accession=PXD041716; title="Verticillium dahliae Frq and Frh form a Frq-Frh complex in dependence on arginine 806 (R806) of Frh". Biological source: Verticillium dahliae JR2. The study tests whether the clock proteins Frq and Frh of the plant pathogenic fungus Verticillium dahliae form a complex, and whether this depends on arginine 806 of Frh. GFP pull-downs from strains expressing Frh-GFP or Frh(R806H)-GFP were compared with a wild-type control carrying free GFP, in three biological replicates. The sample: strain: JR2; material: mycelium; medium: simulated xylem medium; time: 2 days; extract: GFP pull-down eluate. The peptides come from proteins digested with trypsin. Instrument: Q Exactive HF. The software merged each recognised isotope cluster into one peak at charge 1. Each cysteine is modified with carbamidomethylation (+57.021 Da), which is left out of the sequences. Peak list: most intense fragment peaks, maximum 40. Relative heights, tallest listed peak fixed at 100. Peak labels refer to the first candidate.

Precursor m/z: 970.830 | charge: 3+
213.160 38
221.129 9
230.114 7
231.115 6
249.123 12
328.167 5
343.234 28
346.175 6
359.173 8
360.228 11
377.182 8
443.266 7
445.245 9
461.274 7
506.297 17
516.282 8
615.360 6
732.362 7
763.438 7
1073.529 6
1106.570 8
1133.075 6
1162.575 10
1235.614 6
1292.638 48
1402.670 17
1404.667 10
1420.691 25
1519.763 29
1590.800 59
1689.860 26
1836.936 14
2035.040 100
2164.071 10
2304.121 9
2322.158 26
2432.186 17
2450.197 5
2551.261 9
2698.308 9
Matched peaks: y(18) at 2035.040, y(14) at 1590.800, y(11) at 1292.638, b(2) at 213.160, y(13) at 1519.763, y(3) at 343.234, y(21) at 2322.158, y(15) at 1689.860, y(12) at 1420.691, y(4) at 506.297, y(22)-18 at 2432.186, y(12)-18 at 1402.670, y(16) at 1836.936, int(FT) at 249.123, b(3) at 360.228, y(19) at 2164.071, int(PTFV) at 445.245, y(23) at 2551.261, y(21)-18 at 2304.121, int(FT-28) at 221.129, y(24) at 2698.308, int(PTFVA) at 516.282, int(FTQ-18) at 359.173, y(9) at 1106.570, int(FTQ) at 377.182, int(TQ) at 230.114, y(6) at 763.438, b(4) at 461.274, b(4)-18 at 443.266, y(10) at 1235.614, int(FT-18) at 231.115, int(PTF) at 346.175, y(20)^2 at 1133.075, y(19)-18^2 at 1073.529, y(22) at 2450.197, int(PTF-18) at 328.167
Best hit: VIFTQGTEPTFVAVQGEDEVKEYPVK 0.99
Elemental formula: C133H204N30O43
Matched intensity: 95%
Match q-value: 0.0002